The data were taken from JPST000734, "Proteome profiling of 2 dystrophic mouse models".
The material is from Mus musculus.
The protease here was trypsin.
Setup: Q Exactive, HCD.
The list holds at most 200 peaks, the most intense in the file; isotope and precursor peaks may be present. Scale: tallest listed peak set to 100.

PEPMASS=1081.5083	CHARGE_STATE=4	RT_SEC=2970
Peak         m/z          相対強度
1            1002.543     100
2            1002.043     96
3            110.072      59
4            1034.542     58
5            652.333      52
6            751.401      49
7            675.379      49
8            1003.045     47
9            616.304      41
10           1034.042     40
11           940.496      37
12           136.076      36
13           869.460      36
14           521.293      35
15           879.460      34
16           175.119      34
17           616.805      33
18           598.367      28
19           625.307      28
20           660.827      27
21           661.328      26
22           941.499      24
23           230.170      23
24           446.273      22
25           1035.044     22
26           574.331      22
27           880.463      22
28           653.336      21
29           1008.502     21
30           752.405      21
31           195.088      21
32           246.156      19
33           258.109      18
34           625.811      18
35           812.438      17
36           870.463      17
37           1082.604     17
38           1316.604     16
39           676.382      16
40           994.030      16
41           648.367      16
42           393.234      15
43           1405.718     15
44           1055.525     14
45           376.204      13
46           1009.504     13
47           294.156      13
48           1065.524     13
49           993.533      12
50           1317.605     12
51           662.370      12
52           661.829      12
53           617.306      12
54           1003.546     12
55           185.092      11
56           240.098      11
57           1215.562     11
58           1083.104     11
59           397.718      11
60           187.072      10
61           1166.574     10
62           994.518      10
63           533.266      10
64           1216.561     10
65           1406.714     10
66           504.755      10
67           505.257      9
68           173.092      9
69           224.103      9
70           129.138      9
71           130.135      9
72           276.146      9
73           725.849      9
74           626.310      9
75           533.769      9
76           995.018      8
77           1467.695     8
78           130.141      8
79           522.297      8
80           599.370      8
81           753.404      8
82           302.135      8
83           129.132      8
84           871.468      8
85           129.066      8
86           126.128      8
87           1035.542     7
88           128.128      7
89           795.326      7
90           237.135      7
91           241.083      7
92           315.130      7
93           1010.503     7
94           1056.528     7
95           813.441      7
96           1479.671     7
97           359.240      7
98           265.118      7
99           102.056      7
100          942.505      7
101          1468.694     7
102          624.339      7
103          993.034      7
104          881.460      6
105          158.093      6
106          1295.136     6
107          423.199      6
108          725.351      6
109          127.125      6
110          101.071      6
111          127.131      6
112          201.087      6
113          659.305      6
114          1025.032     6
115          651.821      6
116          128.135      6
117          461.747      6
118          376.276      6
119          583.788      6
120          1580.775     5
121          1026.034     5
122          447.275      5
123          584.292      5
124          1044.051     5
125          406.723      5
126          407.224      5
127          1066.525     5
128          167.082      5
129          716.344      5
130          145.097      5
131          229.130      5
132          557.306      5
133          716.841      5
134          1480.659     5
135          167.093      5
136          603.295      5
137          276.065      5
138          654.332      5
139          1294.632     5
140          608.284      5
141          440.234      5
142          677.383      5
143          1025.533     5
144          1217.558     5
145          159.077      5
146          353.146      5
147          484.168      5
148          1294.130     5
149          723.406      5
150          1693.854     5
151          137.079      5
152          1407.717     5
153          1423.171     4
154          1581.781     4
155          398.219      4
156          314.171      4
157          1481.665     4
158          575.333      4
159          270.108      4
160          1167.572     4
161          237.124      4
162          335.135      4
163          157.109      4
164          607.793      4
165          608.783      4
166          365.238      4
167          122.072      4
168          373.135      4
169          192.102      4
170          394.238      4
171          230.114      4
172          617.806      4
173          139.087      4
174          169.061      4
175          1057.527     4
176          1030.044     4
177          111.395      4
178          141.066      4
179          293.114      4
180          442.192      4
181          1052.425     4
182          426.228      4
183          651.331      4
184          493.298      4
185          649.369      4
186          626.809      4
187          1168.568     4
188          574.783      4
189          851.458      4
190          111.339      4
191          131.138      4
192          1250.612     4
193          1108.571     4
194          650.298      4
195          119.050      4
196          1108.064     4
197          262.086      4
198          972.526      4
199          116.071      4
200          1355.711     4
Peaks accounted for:
175.12 → y_1
246.16 → y_2
359.24 → y_3
446.27 → y_4
574.33 → y_5
675.38 → y_6
812.44 → y_7
406.72 → y_7^2
869.46 → y_8
940.50 → y_9
314.17 → y_9^3
1055.53 → y_10
1215.56 → y_11
608.28 → y_11^2
1316.60 → y_12
1479.67 → y_13
393.23 → b_1
521.29 → b_2
652.33 → b_3
751.40 → b_4
879.46 → b_5
1008.50 → b_6
1065.52 → b_7
1166.57 → b_8
1467.70 → b_11
1580.78 → b_12
1693.85 → b_13
1108.06 → b_18^2
1294.13 → b_21^2
157.11 → y_1-H2O
158.09 → y_1-NH3
229.13 → y_2-NH3
557.31 → y_5-NH3
397.72 → y_7-H2O^2
426.23 → y_8-H2O^2
461.75 → y_9-H2O^2
650.30 → y_12-NH3^2
1034.54 → b_17-H2O^2
365.24 → a_1
493.30 → a_2
624.34 → a_3
723.41 → a_4
129.07 → int AG
141.07 → int GT-H2O
145.10 → int TA-CO
159.08 → int GT
167.09 → int HG-CO
169.06 → int EG-H2O
173.09 → int TA
187.07 → int EG
195.09 → int HG
201.09 → int AE
230.11 → int TQ
237.12 → int YT-CO
237.14 → int VH
240.10 → int QE-H2O
258.11 → int QE
262.09 → int TC[+57.0215]
265.12 → int YT
276.07 → int C[+57.0215]D
293.11 → int EY
294.16 → int VHG
302.14 → int TAE
315.13 → int QEG
373.14 → int QED
423.20 → int HGVE
101.07 → immonium Q
102.06 → immonium E
110.07 → immonium H
136.08 → immonium Y
230.17 → cleaved tag
126.13 → reporter ion
127.13 → reporter ion
127.13 → reporter ion
128.13 → reporter ion
128.14 → reporter ion
129.13 → reporter ion
129.14 → reporter ion
130.14 → reporter ion
130.14 → reporter ion
131.14 → reporter ion
137.08 → immonium Y+i
394.24 → b_1+i
398.22 → y_7-H2O^2+i
407.22 → y_7^2+i
447.28 → y_4+i
522.30 → b_2+i
575.33 → y_5+i
608.78 → y_11^2+i
653.34 → b_3+i
676.38 → y_6+i
677.38 → y_6+2i
752.41 → b_4+i
753.40 → b_4+2i
813.44 → y_7+i
870.46 → y_8+i
871.47 → y_8+2i
880.46 → b_5+i
881.46 → b_5+2i
941.50 → y_9+i
942.51 → y_9+2i
1009.50 → b_6+i
1010.50 → b_6+2i
1035.04 → b_17-H2O^2+i
1035.54 → b_17-H2O^2+2i
1056.53 → y_10+i
1057.53 → y_10+2i
1066.53 → b_7+i
1108.57 → b_18^2+i
1167.57 → b_8+i
1168.57 → b_8+2i
1216.56 → y_11+i
1217.56 → y_11+2i
1294.63 → b_21^2+i
1295.14 → b_21^2+2i
1317.61 → y_12+i
1468.69 → b_11+i
1581.78 → b_12+i
Interpretation: [+229.1629]-YQMVQEGTTAELLVHGVEQEDAGEYTC[+57.0215]DAGHTQSIAR (prob. 99%)
Precursor mass error: -0.4 ppm; Share of listed intensity explained: 59%; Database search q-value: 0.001; Source protein: Obscurin (Obscn, A2AAJ9); Stretches of unproven order: T9-E11, V14-E18, Q19-D21, A22-E24